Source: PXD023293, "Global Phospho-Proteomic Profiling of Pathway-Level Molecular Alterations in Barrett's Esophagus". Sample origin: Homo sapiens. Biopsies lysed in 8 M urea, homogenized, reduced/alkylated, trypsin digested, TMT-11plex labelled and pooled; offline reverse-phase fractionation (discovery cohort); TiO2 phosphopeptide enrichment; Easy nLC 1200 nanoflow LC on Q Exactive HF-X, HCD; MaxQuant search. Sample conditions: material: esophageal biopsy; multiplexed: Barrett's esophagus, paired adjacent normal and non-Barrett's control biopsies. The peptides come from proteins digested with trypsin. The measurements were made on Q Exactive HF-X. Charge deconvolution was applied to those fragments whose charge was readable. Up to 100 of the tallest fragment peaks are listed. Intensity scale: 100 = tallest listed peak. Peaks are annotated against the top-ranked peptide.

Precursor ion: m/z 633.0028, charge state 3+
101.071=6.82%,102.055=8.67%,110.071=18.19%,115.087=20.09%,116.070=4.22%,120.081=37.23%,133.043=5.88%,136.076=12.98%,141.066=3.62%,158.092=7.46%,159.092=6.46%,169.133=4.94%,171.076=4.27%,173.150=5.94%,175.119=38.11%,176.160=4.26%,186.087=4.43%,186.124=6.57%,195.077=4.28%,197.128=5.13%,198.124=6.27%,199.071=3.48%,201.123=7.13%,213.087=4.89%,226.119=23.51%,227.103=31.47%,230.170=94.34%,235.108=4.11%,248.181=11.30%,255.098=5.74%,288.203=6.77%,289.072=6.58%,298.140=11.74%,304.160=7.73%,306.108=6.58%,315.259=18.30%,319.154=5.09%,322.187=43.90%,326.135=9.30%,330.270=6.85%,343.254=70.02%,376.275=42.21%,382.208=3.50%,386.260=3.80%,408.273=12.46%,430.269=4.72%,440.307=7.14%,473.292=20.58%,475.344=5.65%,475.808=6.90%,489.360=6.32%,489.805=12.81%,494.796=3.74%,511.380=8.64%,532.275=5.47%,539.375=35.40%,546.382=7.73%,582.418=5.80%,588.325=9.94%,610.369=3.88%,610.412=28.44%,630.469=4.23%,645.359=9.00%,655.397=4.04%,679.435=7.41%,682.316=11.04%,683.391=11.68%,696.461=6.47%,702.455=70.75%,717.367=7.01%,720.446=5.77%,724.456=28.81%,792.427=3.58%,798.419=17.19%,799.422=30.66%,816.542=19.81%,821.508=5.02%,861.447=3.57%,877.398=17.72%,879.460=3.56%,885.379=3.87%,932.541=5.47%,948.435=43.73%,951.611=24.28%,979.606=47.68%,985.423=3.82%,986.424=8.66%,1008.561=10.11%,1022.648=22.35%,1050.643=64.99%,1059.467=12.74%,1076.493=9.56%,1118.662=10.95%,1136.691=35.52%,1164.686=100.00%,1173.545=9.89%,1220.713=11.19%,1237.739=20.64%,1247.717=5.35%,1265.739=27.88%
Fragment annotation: 175.12 (y1 +R), 288.20 (y2 +L), 588.33 (y4 +NW), 717.37 (y5 +E), 877.40 (y6 +C(+57.02)), 948.44 (y7 +A), 1076.49 (y8 +Q), 1173.55 (y9 +P), 343.25 (b1 +(+229.16)-L), 440.31 (b2 +P), 539.38 (b3 +V), 610.41 (b4 +A), 724.46 (b5 +N), 821.51 (b6 +P), 158.09 (y1-NH3), 1059.47 (y8-NH3), 932.54 (b7-NH3), 315.26 (a1), 511.38 (a3), 582.42 (a4), 696.46 (a5), 382.21 (PVAN internal), 101.07 (imm(Q)), 102.06 (imm(E)), 133.04 (imm(C(cam))), 159.09 (imm(W)), 230.17 (intact tag)
Top hit: (+229.16)-LPVANPQAC(+57.02)ENWLR - confident
Mods: a TMT 6/10/11-plex tag on the N-terminus and carbamidomethylation on C9
Theoretical neutral mass: 1895.9879 Da
Mass error: -0.7 ppm
Matched intensity: 32%
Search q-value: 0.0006
Protein: Complement C1r subcomponent (C1R, P00736)
Taxon: Homo sapiens
Neutral mass: 1895.987 Da
Stretches of unproven order: N11-W12